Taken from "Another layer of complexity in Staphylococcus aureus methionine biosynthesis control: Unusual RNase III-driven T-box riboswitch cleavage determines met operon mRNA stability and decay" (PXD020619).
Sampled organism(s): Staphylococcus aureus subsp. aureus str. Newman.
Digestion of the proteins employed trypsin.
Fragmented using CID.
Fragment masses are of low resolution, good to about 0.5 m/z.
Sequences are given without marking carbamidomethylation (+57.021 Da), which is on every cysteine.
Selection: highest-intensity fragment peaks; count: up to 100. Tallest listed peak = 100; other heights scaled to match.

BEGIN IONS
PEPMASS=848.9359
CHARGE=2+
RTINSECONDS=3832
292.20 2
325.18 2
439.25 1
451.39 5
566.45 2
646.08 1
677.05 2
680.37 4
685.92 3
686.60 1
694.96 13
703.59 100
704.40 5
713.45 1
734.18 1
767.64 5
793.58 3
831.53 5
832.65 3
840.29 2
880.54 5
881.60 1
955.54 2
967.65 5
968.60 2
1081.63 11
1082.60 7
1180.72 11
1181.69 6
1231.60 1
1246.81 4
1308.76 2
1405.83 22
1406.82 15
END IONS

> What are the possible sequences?
YKPQVNSSINDYIR (prob. 99%)

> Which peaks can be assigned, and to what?
451.39 [y3], 566.45 [y4], 680.37 [y5], 703.59 [y12 2+], 713.45 [b6-NH3], 767.64 [y13 2+], 793.58 [y6], 880.54 [y7], 881.60 [y7 isotope], 967.65 [y8], 968.60 [y8 isotope], 1081.63 [y9], 1082.60 [y9 isotope], 1180.72 [y10], 1181.69 [y10 isotope], 1246.81 [b11], 1308.76 [y11], 1405.83 [y12], 1406.82 [y12 isotope]

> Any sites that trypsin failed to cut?
Count: 0.

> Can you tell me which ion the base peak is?
m/z 703.59 is y12 2+: the last 12 residues (PQVNSSINDYIR), charge 2+.